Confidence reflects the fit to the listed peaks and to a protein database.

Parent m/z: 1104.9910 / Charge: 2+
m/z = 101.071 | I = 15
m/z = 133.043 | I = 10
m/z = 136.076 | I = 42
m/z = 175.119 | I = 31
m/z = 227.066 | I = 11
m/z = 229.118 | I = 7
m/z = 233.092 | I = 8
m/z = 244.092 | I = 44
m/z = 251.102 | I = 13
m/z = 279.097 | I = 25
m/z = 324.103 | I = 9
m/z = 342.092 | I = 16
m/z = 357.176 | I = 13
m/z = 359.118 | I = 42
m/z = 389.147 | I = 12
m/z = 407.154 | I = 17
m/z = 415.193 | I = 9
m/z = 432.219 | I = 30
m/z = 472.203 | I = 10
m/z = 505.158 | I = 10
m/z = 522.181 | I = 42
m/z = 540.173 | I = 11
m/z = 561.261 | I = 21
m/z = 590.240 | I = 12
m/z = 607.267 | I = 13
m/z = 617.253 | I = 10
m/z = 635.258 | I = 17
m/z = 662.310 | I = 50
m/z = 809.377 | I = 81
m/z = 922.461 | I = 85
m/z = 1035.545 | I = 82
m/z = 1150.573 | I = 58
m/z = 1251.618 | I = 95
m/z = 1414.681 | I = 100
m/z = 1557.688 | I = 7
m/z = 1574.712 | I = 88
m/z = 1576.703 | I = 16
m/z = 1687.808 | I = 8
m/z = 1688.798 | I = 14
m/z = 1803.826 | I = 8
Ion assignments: y1 175.119, y3 432.219, y4 561.261, y5 662.310, y6 809.377, y7 922.461, y8 1035.545, y9 1150.573, y10 1251.618, y11 1414.681, y12 1574.712, y13 1687.808, b2 279.097, b3 407.154, b4 522.181, y3-NH3 415.193, y12-NH3 1557.688, b3-H2O 389.147, b4-NH3 505.158, b5-H2O 617.253, a2 251.102, int. DL 229.118, int. DQ 244.092, int. C[+57.0215]Y 324.103, int. QDL 357.176, int. DQD 359.118, int. DQDL 472.203, int. C[+57.0215]YTD 540.173, immonium Q 101.071, immonium C(cam) 133.043, immonium Y 136.076, y13 isotope 1688.798
Ranked matches:
1. YDQDLC[+57.0215]YTDILFTEQER (0.99)
Mods: carbamidomethylation on C6
Chemical formula: C96H141N23O35S
Calculated monoisotopic mass: 2207.9681 Da
Precursor mass error: -0.3 ppm
Cleavages seen: 14 of 16
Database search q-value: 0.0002
Order taken from the database: Y1-D2, Q15-E16

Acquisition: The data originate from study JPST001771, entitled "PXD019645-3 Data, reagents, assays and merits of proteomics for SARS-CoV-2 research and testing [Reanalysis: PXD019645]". Experimental condition: material: cells. The protease here was trypsin. Mass spectrometer used: Orbitrap Fusion Lumos.